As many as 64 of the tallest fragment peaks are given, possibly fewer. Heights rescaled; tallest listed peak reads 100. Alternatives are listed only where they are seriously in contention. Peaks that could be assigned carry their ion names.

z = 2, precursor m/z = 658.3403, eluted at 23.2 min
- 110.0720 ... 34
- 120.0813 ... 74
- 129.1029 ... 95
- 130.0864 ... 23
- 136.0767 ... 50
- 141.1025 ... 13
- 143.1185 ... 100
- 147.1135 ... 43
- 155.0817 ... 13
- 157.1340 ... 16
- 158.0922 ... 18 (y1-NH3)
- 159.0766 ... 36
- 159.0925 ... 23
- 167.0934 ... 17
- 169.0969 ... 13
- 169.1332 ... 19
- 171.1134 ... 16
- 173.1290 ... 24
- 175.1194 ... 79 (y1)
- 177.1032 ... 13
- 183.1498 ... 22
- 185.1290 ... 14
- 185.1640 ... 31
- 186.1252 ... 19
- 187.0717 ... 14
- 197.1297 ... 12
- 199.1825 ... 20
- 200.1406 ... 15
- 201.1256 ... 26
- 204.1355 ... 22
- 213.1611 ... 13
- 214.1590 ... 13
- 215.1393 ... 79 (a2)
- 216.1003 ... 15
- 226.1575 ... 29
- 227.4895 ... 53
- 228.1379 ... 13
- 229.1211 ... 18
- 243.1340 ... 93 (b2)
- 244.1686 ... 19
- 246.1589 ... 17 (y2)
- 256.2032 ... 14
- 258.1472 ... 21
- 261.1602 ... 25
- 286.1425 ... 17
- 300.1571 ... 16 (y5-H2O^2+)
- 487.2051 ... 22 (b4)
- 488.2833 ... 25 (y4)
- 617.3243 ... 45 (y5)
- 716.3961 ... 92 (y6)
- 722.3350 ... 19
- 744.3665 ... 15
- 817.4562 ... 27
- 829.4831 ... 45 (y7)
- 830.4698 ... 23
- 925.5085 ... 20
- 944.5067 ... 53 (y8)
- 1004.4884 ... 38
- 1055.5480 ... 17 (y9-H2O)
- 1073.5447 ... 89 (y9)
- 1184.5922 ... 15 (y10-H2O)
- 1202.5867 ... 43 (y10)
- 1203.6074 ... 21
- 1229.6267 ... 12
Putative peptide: IEEDIVEEIAR
Confidence in the match: 0.99
PTMs: none | Elemental formula: C56H94N14O22 | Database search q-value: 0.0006 | Order not shown by the fragments: E8-I9

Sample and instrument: Peptides were generated by digestion with trypsin. Spectra were acquired by HCD fragmentation; the instrument was Q Exactive HF.